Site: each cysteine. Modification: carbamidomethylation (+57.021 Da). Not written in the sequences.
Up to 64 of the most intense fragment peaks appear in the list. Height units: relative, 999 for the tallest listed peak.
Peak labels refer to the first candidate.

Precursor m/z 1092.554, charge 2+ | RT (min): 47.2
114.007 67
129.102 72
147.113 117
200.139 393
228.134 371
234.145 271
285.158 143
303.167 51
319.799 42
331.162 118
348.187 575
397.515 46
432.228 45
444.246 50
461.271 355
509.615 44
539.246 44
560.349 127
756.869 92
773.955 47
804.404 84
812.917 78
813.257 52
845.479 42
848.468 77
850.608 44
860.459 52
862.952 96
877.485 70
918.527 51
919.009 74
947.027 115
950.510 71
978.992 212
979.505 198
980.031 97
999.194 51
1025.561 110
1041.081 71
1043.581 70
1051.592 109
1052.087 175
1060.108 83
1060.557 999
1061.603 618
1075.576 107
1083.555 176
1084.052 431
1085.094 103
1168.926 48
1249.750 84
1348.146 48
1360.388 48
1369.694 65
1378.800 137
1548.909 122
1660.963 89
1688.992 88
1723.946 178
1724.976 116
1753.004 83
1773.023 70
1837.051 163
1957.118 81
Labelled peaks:
y1: 147.113
y2: 234.145
y3: 348.187
y4: 461.271
y5: 560.349
y18²⁺: 978.992
b2: 228.134
b3: 285.158
b4: 432.228
y1-H2O: 129.102
y3-NH3: 331.162
y4-NH3: 444.246
a2: 200.139
p-CH4SO²⁺: 1060.557
p-H2O²⁺: 1083.555
p-NH3²⁺: 1084.052
Call: NLGFGM(+15.99)GIEFREGSLVINSK
ID confidence: 0.90
Modified residues: oxidation on M6 | Elemental formula: C96H154N26O30S | Calculated mass: 2183.1045 Da | Share of listed intensity explained: 49% | Bonds covered: 8 of 19 | Source protein: FACT complex subunit SPT16 (SUPT16H, Q9Y5B9) | Taxon: Homo sapiens | Measured neutral mass: 2183.093 Da | Order not fixed by the main ion series: N1-L2, G5-L15

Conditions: Source organism: Homo sapiens. The protease used was trypsin. How were the ions fragmented? By HCD.